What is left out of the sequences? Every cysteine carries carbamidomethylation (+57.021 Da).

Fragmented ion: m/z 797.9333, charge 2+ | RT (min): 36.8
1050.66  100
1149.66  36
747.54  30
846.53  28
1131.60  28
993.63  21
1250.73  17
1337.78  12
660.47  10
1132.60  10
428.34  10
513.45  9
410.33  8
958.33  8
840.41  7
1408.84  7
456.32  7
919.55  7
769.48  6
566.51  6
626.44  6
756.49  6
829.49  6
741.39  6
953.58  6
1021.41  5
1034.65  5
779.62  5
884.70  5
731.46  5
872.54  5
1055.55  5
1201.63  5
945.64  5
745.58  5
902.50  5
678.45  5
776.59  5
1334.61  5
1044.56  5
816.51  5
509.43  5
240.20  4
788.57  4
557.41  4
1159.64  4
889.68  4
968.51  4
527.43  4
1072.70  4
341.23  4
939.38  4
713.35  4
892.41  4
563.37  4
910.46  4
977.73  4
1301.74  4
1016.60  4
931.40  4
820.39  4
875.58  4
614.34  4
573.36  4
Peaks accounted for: {"y4": 456.32, "y5": 513.45, "y6": 660.47, "y7": 747.54, "y8": 846.53, "y9": 993.63, "y10": 1050.66, "y11": 1149.66, "y12": 1250.73, "y13": 1337.78, "y14": 1408.84, "y3-H2O": 341.23, "y8-NH3": 829.49, "b3-H2O": 240.20, "b5-H2O": 428.34, "b6-H2O": 527.43, "b8-H2O": 731.46}
Proposed peptide: VSASTVGFVSFGPIAR
Estimated probability: 0.99
Modifications: none
Molecular formula: C73H115N19O21
Mass error: +0.3 ppm
Matched intensity: 54%
Neutral mass: 1593.852 Da
Order taken from the database: V1-S2, P13-R16

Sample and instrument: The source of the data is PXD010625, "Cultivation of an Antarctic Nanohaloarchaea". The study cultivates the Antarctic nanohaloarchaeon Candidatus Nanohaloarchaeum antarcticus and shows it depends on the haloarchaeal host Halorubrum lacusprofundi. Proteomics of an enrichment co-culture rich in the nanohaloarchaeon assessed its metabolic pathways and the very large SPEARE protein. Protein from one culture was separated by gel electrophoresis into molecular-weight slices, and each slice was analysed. Recorded for this sample: run type: fraction series; organism: Candidatus Nanohaloarchaeum antarcticus with Halorubrum lacusprofundi (enrichment co-culture); material: cells (whole cell protein extract); extract: SDS-PAGE gel slice, in-gel trypsin digest; fraction: gel slice 52-95 kDa. The proteins underwent trypsin digestion. Acquisition instrument: Orbitrap Fusion Lumos. Fragment m/z values are accurate only to about 0.5.